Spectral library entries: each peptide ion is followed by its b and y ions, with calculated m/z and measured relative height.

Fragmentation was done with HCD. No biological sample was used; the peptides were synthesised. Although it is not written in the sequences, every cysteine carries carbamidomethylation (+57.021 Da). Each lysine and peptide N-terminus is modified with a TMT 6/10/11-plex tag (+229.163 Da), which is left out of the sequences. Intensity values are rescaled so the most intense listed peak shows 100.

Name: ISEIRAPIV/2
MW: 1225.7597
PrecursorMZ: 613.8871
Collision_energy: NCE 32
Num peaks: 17
118.086 3 y1
231.170 8 y2
328.223 38 y3
343.254 65 b1
399.260 14 y4
414.761 97 b5^2
430.286 12 b2
450.279 57 b6^2
498.806 12 b7^2
555.361 69 y5
559.329 100 b3
668.445 74 y6
672.413 9 b4
797.488 4 y7
828.514 4 b5
884.520 38 y8
899.551 1 b6

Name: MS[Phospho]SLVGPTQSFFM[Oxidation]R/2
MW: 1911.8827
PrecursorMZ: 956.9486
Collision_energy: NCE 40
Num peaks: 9
175.119 97 y1
322.154 3 y2
361.211 100 b1
528.209 10 b2
615.241 7 b3
728.325 13 b4
827.394 25 b5
884.415 9 b6
1086.504 5 y9

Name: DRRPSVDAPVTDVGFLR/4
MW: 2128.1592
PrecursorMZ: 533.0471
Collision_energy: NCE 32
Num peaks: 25
175.119 9 y1
288.203 5 y2
296.184 3 y5^2
345.197 7 b1
352.531 22 b7^3
376.210 32 b8^3
408.561 67 b9^3
435.271 11 y3
441.584 8 b10^3
475.267 7 b11^3
492.293 100 y4
502.282 2 y9^2
513.609 32 b12^3
528.293 59 b7^2
563.812 82 b8^2
591.361 41 y5
612.338 9 b9^2
657.399 2 b3
661.873 46 b10^2
706.388 35 y6
712.396 6 b11^2
769.910 69 b12^2
807.436 35 y7
847.955 2 b14^2
906.504 4 y8

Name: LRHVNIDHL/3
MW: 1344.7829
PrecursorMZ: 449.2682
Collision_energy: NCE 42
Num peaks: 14
132.102 12 y1
250.181 8 b2^2
269.161 17 y2
318.711 17 b3^2
343.254 8 b1
368.245 19 b4^2
384.188 5 y3
425.266 100 b5^2
481.809 13 b6^2
499.355 15 b2
539.322 76 b7^2
636.414 2 b3
849.526 13 b5
1077.637 5 b7

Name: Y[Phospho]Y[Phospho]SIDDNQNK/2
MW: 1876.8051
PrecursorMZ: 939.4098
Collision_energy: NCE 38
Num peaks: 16
376.276 77 y1
473.200 60 b1
490.319 53 y2
618.377 24 y3
716.230 19 b2
732.420 100 y4
803.262 15 b3
847.447 59 y5
916.346 14 b4
962.474 34 y6
1031.373 46 b5
1075.558 9 y7
1146.400 44 b6
1162.590 13 y8
1260.442 12 b7
1502.544 5 b9

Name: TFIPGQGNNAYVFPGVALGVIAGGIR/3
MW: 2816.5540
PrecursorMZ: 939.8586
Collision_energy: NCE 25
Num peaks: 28
175.119 5 y1
402.246 11 y4
473.283 8 y5
478.286 3 b2
586.367 11 y6
590.364 50 y13^2
591.370 76 b3
663.898 32 y14^2
685.436 5 y7
742.457 29 y8
745.445 3 b5
855.541 13 y9
873.503 8 b6
926.578 26 y10
930.525 3 b7
1025.647 5 y11
1044.568 5 b8
1082.668 8 y12
1114.103 3 y23^2
1158.610 5 b9
1179.721 100 y13
1229.648 21 b10
1326.789 47 y14
1392.711 13 b11
1425.858 21 y15
1491.779 21 b12
1588.921 11 y16
1638.848 21 b13

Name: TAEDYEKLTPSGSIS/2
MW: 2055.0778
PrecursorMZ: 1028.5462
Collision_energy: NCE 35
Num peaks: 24
219.134 5 y2
331.218 41 b1
363.187 2 y4
402.255 23 b2
531.298 29 b3
547.272 39 y6
646.325 100 b4
648.348 68 b7^2
704.890 68 b8^2
705.888 14 y11^2
755.414 100 b9^2
803.940 5 b10^2
809.388 12 b5
847.456 16 b11^2
875.967 16 b12^2
919.483 37 b13^2
938.430 26 b6
976.025 9 b14^2
1118.662 8 y9
1247.704 3 y10
1295.688 11 b7
1408.772 8 b8
1410.768 7 y11
1509.820 6 b9